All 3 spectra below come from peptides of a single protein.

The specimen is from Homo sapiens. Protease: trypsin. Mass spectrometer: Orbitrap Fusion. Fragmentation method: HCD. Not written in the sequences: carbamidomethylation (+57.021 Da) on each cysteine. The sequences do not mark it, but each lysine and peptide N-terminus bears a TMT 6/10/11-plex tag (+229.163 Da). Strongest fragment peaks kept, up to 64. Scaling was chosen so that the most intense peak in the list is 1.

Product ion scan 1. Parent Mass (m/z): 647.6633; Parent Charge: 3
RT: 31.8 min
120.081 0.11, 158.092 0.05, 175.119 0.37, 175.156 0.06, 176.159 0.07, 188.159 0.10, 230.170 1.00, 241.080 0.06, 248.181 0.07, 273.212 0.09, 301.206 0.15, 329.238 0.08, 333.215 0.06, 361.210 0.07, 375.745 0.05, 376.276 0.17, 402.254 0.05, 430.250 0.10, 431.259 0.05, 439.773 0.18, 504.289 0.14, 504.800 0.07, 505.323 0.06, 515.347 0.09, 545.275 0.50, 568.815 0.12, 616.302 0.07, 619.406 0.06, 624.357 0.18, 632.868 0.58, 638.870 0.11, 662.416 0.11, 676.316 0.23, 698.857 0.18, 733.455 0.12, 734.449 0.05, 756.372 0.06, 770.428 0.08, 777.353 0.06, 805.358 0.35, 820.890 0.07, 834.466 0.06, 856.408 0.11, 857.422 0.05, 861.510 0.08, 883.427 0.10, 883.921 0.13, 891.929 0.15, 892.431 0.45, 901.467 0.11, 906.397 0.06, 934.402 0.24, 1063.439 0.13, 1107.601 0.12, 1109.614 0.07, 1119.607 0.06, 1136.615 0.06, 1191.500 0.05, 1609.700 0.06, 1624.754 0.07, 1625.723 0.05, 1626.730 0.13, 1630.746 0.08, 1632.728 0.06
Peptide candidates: {"AEDMEEEQAFKR": "very strong, 99%"}
Annotation:
cleaved tag: 230.170
b3+: 545.275
y1+: 175.119
b5+: 805.358
b6+: 934.402
b4+: 676.316
y9++: 698.857
y5++: 439.773
b1+: 301.206
y6++: 504.289
b7+: 1063.439
y7++: 568.815
y4-NH3+: 733.455
Imm-F: 120.081
y3-NH3+: 662.416
b2+: 430.250
a1+: 273.212
y2-NH3+: 515.347
y5-NH3+: 861.510
y11++: 820.890
y10++: 756.372
y7+: 1136.615
y1-NH3+: 158.092
y5-NH3++: 431.259
b8+: 1191.500
y4++: 375.745
a2+: 402.254

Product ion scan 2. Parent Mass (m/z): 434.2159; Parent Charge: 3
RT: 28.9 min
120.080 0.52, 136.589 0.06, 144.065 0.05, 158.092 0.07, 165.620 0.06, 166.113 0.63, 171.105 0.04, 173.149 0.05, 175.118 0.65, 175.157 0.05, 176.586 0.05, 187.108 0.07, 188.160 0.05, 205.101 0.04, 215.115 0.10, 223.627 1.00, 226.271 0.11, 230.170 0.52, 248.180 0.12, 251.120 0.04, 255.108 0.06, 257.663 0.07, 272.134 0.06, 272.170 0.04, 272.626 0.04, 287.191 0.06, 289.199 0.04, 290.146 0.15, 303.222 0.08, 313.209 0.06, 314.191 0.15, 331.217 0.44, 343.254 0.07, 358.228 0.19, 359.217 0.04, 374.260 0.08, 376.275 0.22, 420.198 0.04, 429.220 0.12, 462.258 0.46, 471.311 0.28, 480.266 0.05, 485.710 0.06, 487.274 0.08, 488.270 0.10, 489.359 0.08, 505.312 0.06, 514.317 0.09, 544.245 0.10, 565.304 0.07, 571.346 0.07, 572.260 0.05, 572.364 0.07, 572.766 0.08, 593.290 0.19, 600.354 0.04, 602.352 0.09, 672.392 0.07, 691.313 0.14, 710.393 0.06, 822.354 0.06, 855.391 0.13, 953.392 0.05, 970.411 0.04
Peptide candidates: {"TMMFDDRR": "very strong, 99%"}
Annotation:
y3++: 223.627
y1+: 175.118
y2++: 166.113
Imm-F: 120.080
cleaved tag: 230.170
b2+: 462.258
b1+: 331.217
y2-NH3+: 314.191
y5-NH3+: 691.313
b5+: 855.391
y3-NH3+: 429.220
y3-NH3++: 215.115
y4-NH3+: 544.245
a1+: 303.222
a3+: 565.304
y1-NH3+: 158.092
y6-NH3+: 822.354
y7++: 485.710
y4-H2O++: 272.134
y2-H2O+: 313.209
y7-NH3+: 953.392
b6+: 970.411
y4-NH3++: 272.626
y6++: 420.198

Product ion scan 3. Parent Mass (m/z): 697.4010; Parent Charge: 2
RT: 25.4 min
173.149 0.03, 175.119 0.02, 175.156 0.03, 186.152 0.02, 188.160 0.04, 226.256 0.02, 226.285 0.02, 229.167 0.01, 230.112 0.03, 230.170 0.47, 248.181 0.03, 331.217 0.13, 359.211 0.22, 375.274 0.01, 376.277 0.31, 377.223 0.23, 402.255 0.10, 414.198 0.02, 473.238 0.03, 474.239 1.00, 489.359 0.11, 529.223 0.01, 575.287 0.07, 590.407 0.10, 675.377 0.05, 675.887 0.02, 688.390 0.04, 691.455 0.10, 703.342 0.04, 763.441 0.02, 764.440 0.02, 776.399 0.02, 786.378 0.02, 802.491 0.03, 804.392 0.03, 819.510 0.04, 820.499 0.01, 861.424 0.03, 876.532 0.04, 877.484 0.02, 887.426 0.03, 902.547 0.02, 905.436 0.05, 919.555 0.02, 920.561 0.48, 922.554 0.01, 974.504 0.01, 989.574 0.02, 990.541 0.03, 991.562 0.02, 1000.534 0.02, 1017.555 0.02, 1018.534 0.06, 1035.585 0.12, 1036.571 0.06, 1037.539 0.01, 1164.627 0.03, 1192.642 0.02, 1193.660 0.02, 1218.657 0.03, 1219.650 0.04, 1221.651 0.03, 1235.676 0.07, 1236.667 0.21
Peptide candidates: {"EN[+0.9840]TQTTIK": "very strong, 99%"}
Annotation:
b2+: 474.239
y6+: 920.561
cleaved tag: 230.170
y1+: 376.277
b1+: 359.211
a1+: 331.217
y7+: 1035.585
y2+: 489.359
y3+: 590.407
y4+: 691.455
b3+: 575.287
b7+: 1018.534
b6+: 905.436
y5+: 819.510
b4+: 703.342
precursor-H2O++: 688.390
internal TQ: 230.112
b5+: 804.392
b6-H2O+: 887.426
y5-NH3+: 802.491
y6-H2O+: 902.547
b5-H2O+: 786.378
a5+: 776.399

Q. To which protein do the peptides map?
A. Heterogeneous nuclear ribonucleoprotein K (HNRNPK, P61978).

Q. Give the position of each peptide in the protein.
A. AEDMEEEQAFKR (24-35), ENTQTTIK (172-179), TMMFDDRR (240-247).

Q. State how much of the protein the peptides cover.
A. Residues covered: 28; residues in the protein: 463; coverage: 6%.